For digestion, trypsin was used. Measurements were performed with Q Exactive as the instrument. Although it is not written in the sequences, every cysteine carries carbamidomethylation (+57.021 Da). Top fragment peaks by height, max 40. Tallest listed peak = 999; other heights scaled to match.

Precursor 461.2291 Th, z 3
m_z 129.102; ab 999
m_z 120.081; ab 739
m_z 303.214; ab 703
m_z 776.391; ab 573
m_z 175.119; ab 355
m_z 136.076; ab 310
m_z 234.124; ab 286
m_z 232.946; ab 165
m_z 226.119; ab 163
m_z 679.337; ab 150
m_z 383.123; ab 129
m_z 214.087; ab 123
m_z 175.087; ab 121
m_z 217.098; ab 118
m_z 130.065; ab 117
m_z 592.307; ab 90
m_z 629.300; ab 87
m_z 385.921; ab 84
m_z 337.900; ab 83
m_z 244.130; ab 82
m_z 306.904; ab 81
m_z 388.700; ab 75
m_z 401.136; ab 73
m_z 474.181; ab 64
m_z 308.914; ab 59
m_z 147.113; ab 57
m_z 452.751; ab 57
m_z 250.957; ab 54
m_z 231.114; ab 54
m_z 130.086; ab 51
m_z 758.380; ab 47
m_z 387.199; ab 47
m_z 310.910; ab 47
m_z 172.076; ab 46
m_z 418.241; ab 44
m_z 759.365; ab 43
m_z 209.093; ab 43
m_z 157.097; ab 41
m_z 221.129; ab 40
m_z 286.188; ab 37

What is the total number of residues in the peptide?
Peptide length = 12 residues.

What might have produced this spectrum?
NFTDKPSSSDKR - 99%

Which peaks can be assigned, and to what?
120.081: Imm-F, 303.214: y2, 776.391: y7, 175.119: y1, 234.124: a2, 679.337: y6, 592.307: y5, 244.130: internal DK, 388.700: y7²⁺, 474.181: internal PSSSD, 452.751: y8²⁺, 758.380: y7-H2O, 418.241: y3, 759.365: y7-NH3, 286.188: y2-NH3

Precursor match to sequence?
Theoretical m/z 461.2284; mass error +1.5 ppm.